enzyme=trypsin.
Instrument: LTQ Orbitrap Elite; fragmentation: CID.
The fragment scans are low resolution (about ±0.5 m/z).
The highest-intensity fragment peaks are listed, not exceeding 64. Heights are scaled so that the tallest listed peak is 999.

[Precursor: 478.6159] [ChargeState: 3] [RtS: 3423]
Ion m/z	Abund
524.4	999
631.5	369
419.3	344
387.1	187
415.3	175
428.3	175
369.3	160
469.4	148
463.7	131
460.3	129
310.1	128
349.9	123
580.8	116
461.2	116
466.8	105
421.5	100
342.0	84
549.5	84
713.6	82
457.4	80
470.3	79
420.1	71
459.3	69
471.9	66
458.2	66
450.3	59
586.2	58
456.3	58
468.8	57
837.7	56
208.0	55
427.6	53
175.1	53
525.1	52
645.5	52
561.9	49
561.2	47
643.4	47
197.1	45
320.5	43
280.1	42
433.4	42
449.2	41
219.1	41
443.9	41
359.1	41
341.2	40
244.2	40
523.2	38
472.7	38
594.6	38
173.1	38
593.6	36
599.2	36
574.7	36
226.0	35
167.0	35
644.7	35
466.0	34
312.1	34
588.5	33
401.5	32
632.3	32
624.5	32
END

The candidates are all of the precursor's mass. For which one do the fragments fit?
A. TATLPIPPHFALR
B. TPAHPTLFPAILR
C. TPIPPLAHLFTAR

TATLPIPPHFALR, listed as A. Matched ions (b and y): 10 for A, 7 for B and 4 for C.

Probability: 99%
Labelled peaks: 173.1 is b2+ | 175.1 is y1+ | 349.9 is y9+++ | 369.3 is b4-H2O+ | 387.1 is b4+ | 419.3 is y7++ | 421.5 is y11+++ | 524.4 is y9++ | 580.8 is y10++ | 631.5 is y11++ | 643.4 is y5+